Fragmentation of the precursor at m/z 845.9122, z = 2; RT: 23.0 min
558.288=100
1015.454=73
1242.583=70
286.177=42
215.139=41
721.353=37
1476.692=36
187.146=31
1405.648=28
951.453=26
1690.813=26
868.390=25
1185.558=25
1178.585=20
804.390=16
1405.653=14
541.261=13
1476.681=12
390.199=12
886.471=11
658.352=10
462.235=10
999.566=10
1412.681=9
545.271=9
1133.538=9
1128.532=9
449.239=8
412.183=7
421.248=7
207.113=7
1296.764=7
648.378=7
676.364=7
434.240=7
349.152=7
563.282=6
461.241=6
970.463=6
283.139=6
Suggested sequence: TIAYGGIFM(ox)YPANEK
Assignment confidence: secure
Mods: oxidation on M9
Formula: C78H115N17O23S
Calculated mass: 1689.8072 Da
Mass error: +1.5 ppm
Explained intensity: 86%
Protein: Fructose-1,6-bisphosphatase isozyme 2 (A0A8C4I3W4)
Taxon: Dicentrarchus labrax
Stretches of unproven order: T1-I2, N13-K15
Identified fragments: 187.146 is a2, 215.139 is b2, 283.139 is int(PAN), 286.177 is b3, 349.152 is int(AYGG), 390.199 is y3, 412.183 is int(PANE), 449.239 is b4, 461.241 is y4, 541.261 is y5-NH3, 545.271 is b6-H2O, 558.288 is y5, 563.282 is b6, 658.352 is b7-H2O, 676.364 is b7, 721.353 is y6, 804.390 is y7-CH4SO, 868.390 is y7, 951.453 is y8-CH4SO, 970.463 is b9, 1015.454 is y8, 1128.532 is y9, 1133.538 is b10, 1178.585 is y11-CH4SO, 1185.558 is y10, 1242.583 is y11, 1405.648 is y12, 1412.681 is y13-CH4SO, 1476.681 is y13, 1690.813 is parent

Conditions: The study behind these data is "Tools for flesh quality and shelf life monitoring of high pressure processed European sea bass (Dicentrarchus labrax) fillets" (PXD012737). Sample from Dicentrarchus labrax. Recorded for this sample: run type: pooled QC. The digesting enzyme was trypsin. Data acquired on TripleTOF 5600.